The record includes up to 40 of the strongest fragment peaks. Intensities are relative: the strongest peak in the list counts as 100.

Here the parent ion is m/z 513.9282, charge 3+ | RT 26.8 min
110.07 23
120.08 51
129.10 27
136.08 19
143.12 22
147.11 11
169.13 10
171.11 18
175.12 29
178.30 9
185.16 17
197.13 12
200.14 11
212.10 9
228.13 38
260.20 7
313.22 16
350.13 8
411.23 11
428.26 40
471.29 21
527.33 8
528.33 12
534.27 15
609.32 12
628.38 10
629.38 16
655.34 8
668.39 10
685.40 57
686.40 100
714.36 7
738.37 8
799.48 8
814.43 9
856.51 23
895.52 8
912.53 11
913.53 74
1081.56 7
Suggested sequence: GGDTKPVFEYDAIK (high, 90%)
PTMs: none | Elemental formula: C70H106N16O23 | Calculated mass: 1538.7617 Da | Intensity explained: 20% | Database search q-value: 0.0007 | Precursor neutral mass: 1538.763 Da | Residues whose order the peaks leave open: G1-K5, P6-V7, Y10-A12
Annotation: {"immonium F": 120.08, "y1-H2O": 129.10, "immonium Y": 136.08, "y1": 147.11, "y2": 260.20, "y3-H2O": 313.22, "y5": 609.32, "b7": 655.34, "y6": 738.37, "y9": 1081.56}

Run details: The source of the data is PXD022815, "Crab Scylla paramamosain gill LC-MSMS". The sample is from Scylla paramamosain. Protease: trypsin. Instrument and fragmentation method: Orbitrap Fusion Lumos, HCD.